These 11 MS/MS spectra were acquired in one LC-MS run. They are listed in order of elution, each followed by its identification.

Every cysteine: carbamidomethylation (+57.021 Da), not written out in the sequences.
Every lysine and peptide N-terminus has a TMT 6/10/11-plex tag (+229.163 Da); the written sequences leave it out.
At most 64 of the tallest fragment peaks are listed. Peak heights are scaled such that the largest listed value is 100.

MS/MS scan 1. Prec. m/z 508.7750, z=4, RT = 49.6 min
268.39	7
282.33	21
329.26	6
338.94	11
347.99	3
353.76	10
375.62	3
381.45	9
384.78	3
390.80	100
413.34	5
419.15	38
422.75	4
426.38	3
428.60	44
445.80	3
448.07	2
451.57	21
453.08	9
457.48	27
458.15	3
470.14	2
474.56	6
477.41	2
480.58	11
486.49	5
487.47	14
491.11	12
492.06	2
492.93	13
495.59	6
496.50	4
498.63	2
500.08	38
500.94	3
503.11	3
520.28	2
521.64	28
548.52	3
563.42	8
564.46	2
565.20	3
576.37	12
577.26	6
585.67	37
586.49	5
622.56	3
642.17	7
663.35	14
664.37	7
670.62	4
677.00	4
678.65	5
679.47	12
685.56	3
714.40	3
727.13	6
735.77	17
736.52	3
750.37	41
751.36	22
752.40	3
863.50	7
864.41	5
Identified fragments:
282.33 b3 2+
329.26 b1
338.94 b4 2+
390.80 b8 3+
426.38 b2
428.60 b9 3+
453.08 b6 2+ or y12 3+
457.48 b10 3+
487.47 y9-H2O 2+
521.64 b7 2+
563.42 b3
564.46 b3 M+1
576.37 y5
577.26 y5 M+1
585.67 b8 2+
663.35 y6
664.37 y6 M+1
685.56 b10 2+
735.77 y13 2+
750.37 y7
751.36 y7 M+1
863.50 y8
864.41 y8 M+1
Peptide matches:
* VPHLIDHQISSGENTR (prob. 99%)
Cleavages seen: 9 of 15
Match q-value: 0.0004
Taxon: Homo sapiens
Measured neutral mass: 2031.071 Da

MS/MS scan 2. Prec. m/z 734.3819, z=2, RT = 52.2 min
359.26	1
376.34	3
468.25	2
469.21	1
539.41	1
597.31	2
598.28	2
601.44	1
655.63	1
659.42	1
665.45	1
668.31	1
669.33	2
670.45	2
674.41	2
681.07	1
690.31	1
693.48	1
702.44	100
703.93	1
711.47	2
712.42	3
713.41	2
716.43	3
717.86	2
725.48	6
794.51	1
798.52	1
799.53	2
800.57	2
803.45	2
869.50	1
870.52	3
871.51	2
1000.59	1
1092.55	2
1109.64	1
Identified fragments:
376.34 y1
674.41 b3
725.48 prec-H2O 2+
803.45 b4
Peptide matches:
* EWEEAM(+15.99)AK (prob. 90%)
Cleavages seen: 3 of 7
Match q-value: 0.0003
Taxon: Homo sapiens
Measured neutral mass: 1466.749 Da

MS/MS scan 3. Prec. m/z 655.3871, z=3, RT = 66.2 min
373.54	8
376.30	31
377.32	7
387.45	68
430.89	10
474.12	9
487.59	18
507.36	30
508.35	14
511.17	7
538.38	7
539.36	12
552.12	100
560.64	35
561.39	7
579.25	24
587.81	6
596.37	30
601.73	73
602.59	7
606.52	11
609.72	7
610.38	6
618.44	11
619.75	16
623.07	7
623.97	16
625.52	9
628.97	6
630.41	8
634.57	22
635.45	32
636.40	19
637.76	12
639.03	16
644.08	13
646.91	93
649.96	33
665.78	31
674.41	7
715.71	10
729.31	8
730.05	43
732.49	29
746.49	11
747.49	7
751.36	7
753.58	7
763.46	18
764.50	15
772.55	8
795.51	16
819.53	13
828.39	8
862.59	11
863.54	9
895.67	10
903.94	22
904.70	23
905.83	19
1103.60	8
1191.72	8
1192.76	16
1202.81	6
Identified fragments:
376.30 y1
377.32 y1 M+1
387.45 b3 2+
430.89 b4 2+
487.59 b5 2+ or y6-H2O 2+
507.36 y2
508.35 y2 M+1
552.12 b6 2+
596.37 y8 2+
601.73 b7 2+
618.44 y3-NH3
630.41 a2
635.45 y3
665.78 b8 2+
729.31 b9 2+
746.49 y4-NH3
763.46 y4
862.59 y5
1191.72 y8
Peptide matches:
* KADSLEVQQMK (prob. 99%)
Cleavages seen: 7 of 10
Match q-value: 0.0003
Taxon: Homo sapiens
Measured neutral mass: 1963.139 Da

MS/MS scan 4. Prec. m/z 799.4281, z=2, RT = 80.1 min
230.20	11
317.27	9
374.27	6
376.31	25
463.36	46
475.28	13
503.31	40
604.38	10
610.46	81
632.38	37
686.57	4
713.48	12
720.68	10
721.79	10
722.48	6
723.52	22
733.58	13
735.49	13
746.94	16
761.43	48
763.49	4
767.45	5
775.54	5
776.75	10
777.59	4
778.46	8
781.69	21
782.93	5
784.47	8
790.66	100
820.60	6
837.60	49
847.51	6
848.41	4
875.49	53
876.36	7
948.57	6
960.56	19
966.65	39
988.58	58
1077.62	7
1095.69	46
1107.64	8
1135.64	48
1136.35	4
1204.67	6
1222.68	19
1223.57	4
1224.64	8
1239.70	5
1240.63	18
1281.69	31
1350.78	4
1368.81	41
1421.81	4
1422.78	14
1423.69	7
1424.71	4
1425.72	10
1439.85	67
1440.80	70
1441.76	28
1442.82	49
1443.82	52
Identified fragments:
317.27 b1
374.27 b2
376.31 y1
463.36 y2
475.28 a3
503.31 b3
604.38 a4
610.46 y3
632.38 b4
723.52 y4
761.43 b5
790.66 prec-H2O 2+
820.60 y5-NH3
837.60 y5
847.51 a6
875.49 b6
876.36 b6 M+1
948.57 y6-H2O
960.56 a7
966.65 y6
988.58 b7
1077.62 y7-H2O
1095.69 y7
1107.64 a8
1135.64 b8
1204.67 b9-H2O
1222.68 b9
1223.57 b9 M+1
1224.64 y8
1281.69 y9
Peptide matches:
* SGEEENIFSK (prob. 99%)
Cleavages seen: 9 of 9
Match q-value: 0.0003
Taxon: Homo sapiens
Measured neutral mass: 1596.842 Da

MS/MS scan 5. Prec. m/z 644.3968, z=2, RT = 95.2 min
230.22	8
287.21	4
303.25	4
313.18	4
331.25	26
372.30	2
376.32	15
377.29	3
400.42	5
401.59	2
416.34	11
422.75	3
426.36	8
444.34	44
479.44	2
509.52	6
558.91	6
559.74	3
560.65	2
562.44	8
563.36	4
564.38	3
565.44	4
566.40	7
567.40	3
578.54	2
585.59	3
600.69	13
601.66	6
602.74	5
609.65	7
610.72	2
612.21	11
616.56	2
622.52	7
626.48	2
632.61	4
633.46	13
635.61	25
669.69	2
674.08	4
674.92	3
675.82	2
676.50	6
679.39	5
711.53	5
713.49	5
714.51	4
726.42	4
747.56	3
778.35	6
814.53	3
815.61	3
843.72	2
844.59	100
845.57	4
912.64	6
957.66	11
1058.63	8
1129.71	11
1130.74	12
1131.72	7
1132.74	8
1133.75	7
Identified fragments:
303.25 a1
331.25 b1
376.32 y1
377.29 y1 M+1
416.34 a2
426.36 b2-H2O
444.34 b2
562.44 y2
563.36 y2 M+1
635.61 prec-H2O 2+
676.50 y3
726.42 b5
747.56 y4
844.59 y5
845.57 y5 M+1
912.64 b6
957.66 y6
Peptide matches:
* TIPANWK (prob. 99%)
Cleavages seen: 6 of 6
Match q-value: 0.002
Taxon: Homo sapiens
Measured neutral mass: 1286.779 Da

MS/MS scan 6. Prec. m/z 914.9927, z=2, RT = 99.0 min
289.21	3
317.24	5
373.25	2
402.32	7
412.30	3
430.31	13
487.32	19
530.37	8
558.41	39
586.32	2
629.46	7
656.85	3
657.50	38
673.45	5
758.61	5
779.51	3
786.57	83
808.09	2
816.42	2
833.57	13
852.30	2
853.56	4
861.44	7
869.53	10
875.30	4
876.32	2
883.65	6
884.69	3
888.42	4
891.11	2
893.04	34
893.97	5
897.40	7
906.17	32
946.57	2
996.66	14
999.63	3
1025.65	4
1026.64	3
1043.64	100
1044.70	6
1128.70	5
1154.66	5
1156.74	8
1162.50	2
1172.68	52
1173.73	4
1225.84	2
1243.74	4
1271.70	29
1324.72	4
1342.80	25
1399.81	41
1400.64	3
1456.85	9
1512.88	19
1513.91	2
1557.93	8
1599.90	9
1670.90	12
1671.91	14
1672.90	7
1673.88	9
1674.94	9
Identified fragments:
289.21 a1
317.24 b1
373.25 y3
402.32 a2
412.30 b2-H2O
430.31 b2
487.32 y4 or b3
530.37 a4
558.41 b4
586.32 y5
629.46 a5
657.50 b5
673.45 y6
758.61 a6
786.57 b6
816.42 y7-NH3
833.57 y7
883.65 b7
884.69 b7 M+1
906.17 prec-H2O 2+
946.57 y8
996.66 b8
1025.65 y9-H2O
1043.64 y9
1044.70 y9 M+1
1128.70 a9
1154.66 y10-H2O
1156.74 b9
1172.68 y10
1173.73 y10 M+1
1225.84 b10-H2O
1243.74 b10
1271.70 y11
1342.80 y12 or b11
1399.81 y13
1400.64 y13 M+1
1456.85 b12
1512.88 y14
1513.91 y14 M+1
1557.93 b13
Peptide matches:
* SLGAVEPICSVNTPR (prob. 99%)
Cleavages seen: 11 of 14
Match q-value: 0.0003
Taxon: Homo sapiens
Measured neutral mass: 1827.971 Da

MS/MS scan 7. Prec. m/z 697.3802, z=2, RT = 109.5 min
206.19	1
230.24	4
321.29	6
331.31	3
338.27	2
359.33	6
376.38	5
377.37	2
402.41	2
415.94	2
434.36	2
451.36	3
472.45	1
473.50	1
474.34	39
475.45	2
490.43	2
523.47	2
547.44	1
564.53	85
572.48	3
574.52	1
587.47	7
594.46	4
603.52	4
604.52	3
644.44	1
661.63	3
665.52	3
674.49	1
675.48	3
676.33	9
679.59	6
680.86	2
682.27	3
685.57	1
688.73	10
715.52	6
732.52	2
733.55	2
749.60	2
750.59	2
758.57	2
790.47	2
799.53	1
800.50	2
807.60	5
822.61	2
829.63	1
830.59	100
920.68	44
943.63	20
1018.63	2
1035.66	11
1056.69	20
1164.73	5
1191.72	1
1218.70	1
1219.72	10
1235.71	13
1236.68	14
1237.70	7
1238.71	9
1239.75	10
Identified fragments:
321.29 y2-NH3
331.31 a1
338.27 y2
359.33 b1
434.36 y3-NH3
451.36 y3
474.34 b2
475.45 b2 M+1
564.53 y4
587.47 b3
661.63 y5-H2O
679.59 y5
688.73 prec-H2O 2+
715.52 b4
807.60 y6
830.59 b5
920.68 y7
943.63 b6
1018.63 y8-NH3
1035.66 y8
1056.69 b7
1219.72 b8
Peptide matches:
* EDIQDIIYR (prob. 99%)
Cleavages seen: 8 of 8
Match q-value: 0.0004
Taxon: Homo sapiens
Measured neutral mass: 1392.746 Da

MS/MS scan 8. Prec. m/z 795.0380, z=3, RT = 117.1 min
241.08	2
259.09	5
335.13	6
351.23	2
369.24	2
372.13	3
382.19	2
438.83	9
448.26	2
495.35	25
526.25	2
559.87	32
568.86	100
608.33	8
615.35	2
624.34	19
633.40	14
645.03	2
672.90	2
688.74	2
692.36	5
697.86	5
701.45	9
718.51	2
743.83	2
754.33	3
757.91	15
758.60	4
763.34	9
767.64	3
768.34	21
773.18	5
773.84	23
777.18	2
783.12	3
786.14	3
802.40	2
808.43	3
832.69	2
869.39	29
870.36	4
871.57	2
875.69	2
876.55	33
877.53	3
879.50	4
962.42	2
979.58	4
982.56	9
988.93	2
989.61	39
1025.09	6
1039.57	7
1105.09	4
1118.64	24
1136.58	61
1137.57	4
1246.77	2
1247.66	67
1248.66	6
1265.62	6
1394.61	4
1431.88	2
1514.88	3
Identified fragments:
335.13 y2
438.83 b5 2+
448.26 y3
495.35 b6 2+
559.87 b7 2+ or y9-H2O 2+
568.86 y9 2+
608.33 y4
615.35 b8-H2O 2+
624.34 b8 2+ or y10-H2O 2+
633.40 y10 2+
697.86 y11 2+
701.45 b10 2+
754.33 y12 2+
757.91 b11 2+
763.34 b4
768.34 y5
808.43 b12 2+
869.39 y6
870.36 y6 M+1
876.55 b5
877.53 b5 M+1
879.50 b13-H2O 2+
982.56 y7
989.61 b6
1025.09 b15 2+
1039.57 y8
1105.09 b16 2+
1118.64 b7
1136.58 y9
1137.57 y9 M+1
1247.66 b8
1248.66 b8 M+1
1265.62 y10
1394.61 y11
1514.88 b11
Peptide matches:
* QM(+15.99)EELIEEPGLTCCICR (prob. 99%)
Cleavages seen: 13 of 16
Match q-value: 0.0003
Taxon: Homo sapiens
Measured neutral mass: 2382.092 Da

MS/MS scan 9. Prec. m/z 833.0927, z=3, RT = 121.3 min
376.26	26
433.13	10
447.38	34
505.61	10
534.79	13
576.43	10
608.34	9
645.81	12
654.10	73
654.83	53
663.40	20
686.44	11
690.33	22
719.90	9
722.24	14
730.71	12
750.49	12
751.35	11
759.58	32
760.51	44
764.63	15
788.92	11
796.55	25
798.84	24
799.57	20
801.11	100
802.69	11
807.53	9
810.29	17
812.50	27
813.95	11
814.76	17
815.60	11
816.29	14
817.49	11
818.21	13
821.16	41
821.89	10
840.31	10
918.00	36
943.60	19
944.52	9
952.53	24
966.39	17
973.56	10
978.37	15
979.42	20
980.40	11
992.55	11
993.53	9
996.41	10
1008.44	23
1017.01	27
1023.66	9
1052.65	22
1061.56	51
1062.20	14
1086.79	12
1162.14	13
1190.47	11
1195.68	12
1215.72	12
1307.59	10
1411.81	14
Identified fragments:
376.26 y1
447.38 y2
576.43 y3
608.34 b10 2+
663.40 y4
686.44 b5
750.49 y5
764.63 b13-H2O 2+
799.57 b6
918.00 b16 2+
952.53 y7
973.56 b8
1017.01 b18-H2O 2+
1052.65 b19-H2O 2+
1061.56 b19 2+
1086.79 b9
1215.72 b10
1411.81 y11
Peptide matches:
* ASQGLLSSIENSESDSSEAK (prob. 90%)
Cleavages seen: 11 of 19
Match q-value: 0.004
Taxon: Homo sapiens
Measured neutral mass: 2496.256 Da

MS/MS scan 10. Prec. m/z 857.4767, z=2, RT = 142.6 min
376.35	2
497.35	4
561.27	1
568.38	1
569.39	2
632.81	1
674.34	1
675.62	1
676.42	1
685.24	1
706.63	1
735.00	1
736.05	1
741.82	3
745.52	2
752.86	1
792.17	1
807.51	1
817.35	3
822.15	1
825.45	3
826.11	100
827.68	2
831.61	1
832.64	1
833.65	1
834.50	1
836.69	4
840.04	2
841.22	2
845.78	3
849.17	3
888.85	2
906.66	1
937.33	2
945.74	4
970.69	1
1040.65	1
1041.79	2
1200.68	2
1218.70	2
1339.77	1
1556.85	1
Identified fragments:
376.35 y1
745.52 b5
945.74 b7
Peptide matches:
* CGNIASIM(+15.99)VFK (prob. 90%)
Cleavages seen: 3 of 10
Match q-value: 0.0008
Taxon: Homo sapiens
Measured neutral mass: 1712.939 Da

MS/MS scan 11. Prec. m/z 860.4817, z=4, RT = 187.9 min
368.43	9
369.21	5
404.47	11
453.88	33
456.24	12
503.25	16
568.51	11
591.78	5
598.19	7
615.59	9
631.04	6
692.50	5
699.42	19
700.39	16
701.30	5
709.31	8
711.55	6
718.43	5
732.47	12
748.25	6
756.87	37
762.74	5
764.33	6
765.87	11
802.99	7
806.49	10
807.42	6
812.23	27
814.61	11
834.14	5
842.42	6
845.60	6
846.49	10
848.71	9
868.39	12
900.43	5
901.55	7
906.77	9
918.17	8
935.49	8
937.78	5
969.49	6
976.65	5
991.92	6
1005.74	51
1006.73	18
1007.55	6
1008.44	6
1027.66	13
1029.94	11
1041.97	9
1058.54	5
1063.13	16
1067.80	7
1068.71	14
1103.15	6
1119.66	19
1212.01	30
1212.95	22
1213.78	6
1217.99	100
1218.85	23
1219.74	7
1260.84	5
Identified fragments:
404.47 b7 2+
453.88 b8 2+
568.51 b4
699.42 y6
718.43 b6-H2O
756.87 b15 2+
848.71 b17-H2O 2+
1005.74 b9
1006.73 b9 M+1
1041.97 y20 2+
1217.99 y24 2+
Peptide matches:
* VAPAPAAVVPPTGPGMAPVPTGVFTDIPISNIR (prob. 90%)
Cleavages seen: 7 of 32
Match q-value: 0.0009
Taxon: Homo sapiens
Measured neutral mass: 3437.898 Da

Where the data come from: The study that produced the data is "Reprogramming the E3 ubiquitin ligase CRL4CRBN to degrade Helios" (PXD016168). Organism(s): Homo sapiens. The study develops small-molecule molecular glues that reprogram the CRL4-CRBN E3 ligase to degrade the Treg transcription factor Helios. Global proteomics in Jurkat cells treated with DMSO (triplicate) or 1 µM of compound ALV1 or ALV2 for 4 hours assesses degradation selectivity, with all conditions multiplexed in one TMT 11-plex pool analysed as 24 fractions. Recorded for this sample: run type: fraction series; strain: Jurkat; material: cells; health: T-cell acute lymphoblastic leukemia cell line; time: 4 hours; tmt channels: vehicle (DMSO) x3, ALV1 1 µM, ALV2 1 µM; fraction: 13. The proteins underwent trypsin digestion. These are CID spectra acquired on Orbitrap Fusion Lumos. Expect fragment mass errors of up to 0.5 m/z.